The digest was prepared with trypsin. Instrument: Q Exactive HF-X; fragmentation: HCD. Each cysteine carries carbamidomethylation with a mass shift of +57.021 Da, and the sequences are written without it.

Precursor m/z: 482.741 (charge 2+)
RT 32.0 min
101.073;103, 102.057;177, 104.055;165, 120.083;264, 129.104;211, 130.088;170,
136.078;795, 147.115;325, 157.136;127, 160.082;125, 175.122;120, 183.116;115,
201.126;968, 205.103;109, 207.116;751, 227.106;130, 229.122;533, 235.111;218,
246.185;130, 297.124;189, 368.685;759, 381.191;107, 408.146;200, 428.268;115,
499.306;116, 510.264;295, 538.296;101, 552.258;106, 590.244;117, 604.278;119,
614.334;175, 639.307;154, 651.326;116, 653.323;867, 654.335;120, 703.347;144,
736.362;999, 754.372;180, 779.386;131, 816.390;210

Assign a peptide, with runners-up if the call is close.
VEPESFEK
Estimated confidence: confident, 99%

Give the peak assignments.
736.36 -> y6, 201.13 -> a2, 368.69 -> y6²⁺, 207.12 -> internal-SF-CO, 229.12 -> b2, 147.12 -> y1, 510.26 -> y4, 120.08 -> imm. F, 235.11 -> internal-SF, 129.10 -> y1-H2O, 102.06 -> imm. E, 130.09 -> y1-NH3, 639.31 -> y5, 227.11 -> internal-EP

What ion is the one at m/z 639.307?
What appears at m/z 639.307 is y5, namely the last 5 residues (ESFEK), charge 1+.